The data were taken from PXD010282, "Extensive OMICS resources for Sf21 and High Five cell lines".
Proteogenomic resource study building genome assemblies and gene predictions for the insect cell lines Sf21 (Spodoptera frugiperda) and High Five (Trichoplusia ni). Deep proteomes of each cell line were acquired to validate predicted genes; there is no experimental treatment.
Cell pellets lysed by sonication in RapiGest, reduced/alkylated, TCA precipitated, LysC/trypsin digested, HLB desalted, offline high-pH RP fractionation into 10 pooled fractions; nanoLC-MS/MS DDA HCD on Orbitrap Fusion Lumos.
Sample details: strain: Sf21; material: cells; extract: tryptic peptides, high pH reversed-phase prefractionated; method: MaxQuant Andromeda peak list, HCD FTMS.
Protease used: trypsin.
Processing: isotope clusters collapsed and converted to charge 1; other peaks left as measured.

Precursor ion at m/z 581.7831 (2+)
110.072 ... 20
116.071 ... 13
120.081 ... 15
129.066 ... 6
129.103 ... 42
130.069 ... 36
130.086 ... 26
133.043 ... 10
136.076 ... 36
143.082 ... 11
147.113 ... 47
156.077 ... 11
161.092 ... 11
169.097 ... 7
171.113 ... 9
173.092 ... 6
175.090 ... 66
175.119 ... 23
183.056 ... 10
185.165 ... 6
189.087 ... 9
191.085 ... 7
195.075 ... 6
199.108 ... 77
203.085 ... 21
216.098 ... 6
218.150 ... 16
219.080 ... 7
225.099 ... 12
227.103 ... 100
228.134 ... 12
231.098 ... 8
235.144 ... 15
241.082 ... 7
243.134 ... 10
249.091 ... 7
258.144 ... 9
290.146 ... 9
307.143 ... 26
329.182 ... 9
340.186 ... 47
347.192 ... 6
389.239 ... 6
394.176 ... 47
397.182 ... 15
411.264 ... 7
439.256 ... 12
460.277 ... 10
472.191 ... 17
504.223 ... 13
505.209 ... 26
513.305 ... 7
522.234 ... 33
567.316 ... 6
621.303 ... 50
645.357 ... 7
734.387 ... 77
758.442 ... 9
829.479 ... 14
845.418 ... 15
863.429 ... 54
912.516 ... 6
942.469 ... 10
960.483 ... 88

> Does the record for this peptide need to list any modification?
Yes; carbamidomethylation on C9.

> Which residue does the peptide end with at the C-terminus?
That is lysine (K).

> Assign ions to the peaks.
y1 +K (147.113), y2 +C(cam) (307.143), y3 +S (394.176), y4 +Q (522.234), y5 +V (621.303), y6 +L (734.387), y7 +E (863.429), y8 +P (960.483), b2 +MA (203.085), y1-H2O (129.103), y1-NH3 (130.086), y4-H2O (504.223), y4-NH3 (505.209), y7-H2O (845.418), y8-H2O (942.469), a2 (175.090), AP internal (169.097), PE-CO internal (199.108), QS internal (216.098), PE internal (227.103), VQ internal (228.134), EL internal (243.134), PEL internal (340.186), PELV internal (439.256), PELVQ internal (567.316), imm(C(cam)) (133.043)

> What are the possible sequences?
MAPELVQSC(cam)K, 0.99

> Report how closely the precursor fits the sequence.
Error -0.5 ppm vs. calculated m/z 581.7834.

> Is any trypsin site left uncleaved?
No.

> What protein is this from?
Aprataxin (LOC118272679, A0A9R0D981, Spodoptera frugiperda), residues 156 to 165.

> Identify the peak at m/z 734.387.
The identity of the m/z 734.387 peak is y6: the last 6 residues (LVQSCK), charge 1+.